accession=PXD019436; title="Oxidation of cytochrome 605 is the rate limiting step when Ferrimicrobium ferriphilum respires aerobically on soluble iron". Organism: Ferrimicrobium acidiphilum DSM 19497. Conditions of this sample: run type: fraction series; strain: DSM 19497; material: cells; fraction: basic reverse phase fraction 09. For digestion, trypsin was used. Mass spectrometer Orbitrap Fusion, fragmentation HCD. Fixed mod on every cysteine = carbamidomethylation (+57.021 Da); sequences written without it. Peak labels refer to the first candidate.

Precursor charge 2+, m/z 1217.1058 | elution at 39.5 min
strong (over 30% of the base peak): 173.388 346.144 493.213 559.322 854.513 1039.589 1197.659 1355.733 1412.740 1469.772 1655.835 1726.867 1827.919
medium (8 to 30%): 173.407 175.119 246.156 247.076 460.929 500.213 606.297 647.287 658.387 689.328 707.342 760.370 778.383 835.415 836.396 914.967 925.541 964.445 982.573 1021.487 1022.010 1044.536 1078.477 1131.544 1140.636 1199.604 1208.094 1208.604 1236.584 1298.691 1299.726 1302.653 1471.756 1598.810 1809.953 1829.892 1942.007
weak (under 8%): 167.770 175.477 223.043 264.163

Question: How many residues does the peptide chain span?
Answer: 26 residues.

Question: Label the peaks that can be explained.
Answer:
* 175.119 = y(1)
* 246.156 = y(2)
* 247.076 = b(2)
* 346.144 = b(3)
* 493.213 = b(4)
* 559.322 = y(5)
* 606.297 = b(5)
* 658.387 = y(6)
* 689.328 = b(6)-H2O
* 707.342 = b(6)
* 760.370 = b(7)-H2O
* 778.383 = b(7)
* 854.513 = y(8)
* 925.541 = y(9)
* 964.445 = b(9)
* 982.573 = y(10)
* 1039.589 = y(11)
* 1044.536 = y(23)^2
* 1078.477 = b(11)
* 1140.636 = y(12)
* 1197.659 = y(13)
* 1208.094 = parent-H2O^2
* 1208.604 = parent-NH3^2
* 1298.691 = y(14)
* 1355.733 = y(15)
* 1412.740 = y(16)
* 1469.772 = y(17)
* 1598.810 = y(18)
* 1655.835 = y(19)
* 1726.867 = y(20)
* 1827.919 = y(21)

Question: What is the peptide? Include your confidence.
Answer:
- DMVFITAGEGGGTGTGGAPVVAEIAR (prob. 99%)

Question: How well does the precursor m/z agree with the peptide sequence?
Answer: The m/z calculates to 1217.1076, so the error is -1.4 ppm.

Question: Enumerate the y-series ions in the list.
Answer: y1, y2, y5, y6, y8, y9, y10, y11, y12, y13, y14, y15, y16, y17, y18, y19, y20, y21 and y23.

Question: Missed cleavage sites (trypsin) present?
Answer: Missed sites: 0.

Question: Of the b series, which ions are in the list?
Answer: b2, b3, b4, b5, b6, b7, b9 and b11.